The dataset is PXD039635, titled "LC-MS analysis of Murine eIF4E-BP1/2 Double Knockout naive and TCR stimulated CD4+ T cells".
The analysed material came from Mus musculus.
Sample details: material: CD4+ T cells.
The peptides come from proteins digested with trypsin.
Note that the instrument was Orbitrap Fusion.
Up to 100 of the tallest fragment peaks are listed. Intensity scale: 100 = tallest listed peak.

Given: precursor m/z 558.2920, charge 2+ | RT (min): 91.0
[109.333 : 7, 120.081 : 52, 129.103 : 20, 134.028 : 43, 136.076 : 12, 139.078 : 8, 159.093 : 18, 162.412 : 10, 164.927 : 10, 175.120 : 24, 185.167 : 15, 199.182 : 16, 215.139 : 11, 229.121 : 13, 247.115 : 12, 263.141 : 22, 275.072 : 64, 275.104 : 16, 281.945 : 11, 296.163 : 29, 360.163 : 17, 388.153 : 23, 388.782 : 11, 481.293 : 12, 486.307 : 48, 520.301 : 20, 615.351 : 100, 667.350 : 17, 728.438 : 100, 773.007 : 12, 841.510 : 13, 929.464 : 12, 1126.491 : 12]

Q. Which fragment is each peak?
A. 175.120 y1 +R, 486.307 y4 +TPI, 615.351 y5 +E, 728.438 y6 +L, 841.510 y7 +L, 275.072 b2 +(+42.01)-AC(+58.01), 388.153 b3 +L, 360.163 a3

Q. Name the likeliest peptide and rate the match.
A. (+42.01)-AC(+58.01)LLETPIR
Posterior probability: 99%

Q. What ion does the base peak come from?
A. The identity of the m/z 615.351 peak is y5: the last 5 residues (ETPIR), charge 1+.